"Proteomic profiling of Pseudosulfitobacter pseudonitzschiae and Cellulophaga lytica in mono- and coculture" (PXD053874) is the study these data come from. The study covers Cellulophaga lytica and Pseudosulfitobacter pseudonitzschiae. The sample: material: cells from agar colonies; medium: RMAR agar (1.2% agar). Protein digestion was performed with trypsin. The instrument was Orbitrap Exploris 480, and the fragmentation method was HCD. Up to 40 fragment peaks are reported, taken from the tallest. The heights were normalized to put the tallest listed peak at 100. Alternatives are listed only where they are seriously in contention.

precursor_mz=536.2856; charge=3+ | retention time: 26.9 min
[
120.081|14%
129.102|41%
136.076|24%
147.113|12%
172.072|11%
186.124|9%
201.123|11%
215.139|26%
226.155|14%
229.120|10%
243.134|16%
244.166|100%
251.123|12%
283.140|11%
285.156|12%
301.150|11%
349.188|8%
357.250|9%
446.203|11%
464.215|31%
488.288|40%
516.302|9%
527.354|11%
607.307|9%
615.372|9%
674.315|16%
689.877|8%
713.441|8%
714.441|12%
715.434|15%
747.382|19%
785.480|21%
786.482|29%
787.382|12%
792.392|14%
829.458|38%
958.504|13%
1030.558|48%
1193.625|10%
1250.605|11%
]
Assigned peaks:
y1 +K 147.113
y2 +P 244.166
y3 +I 357.250
y5 +AV 527.354
y9 1030.558
y10 +Y 1193.625
y12++ +GK 689.877
y13++ +D 747.382
b2 +ID 229.120
b11 1250.605
y1-H2O 129.102
y2-H2O 226.155
a2 201.123
DGK internal 301.150
GKY internal 349.188
DGKY internal 464.215
PNYEAV internal 674.315
immonium Y 136.076
Peptide call: IDGKYPNYEAVIPK
Match confidence: highly likely, 90%
Molecular formula: C75H115N17O22
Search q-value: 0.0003
From protein: Beta sliding clamp (Celly_3202, F0REK4)
Location: 236-249
Order not fixed by the main ion series: G3-K4, P6-E9, A10-V11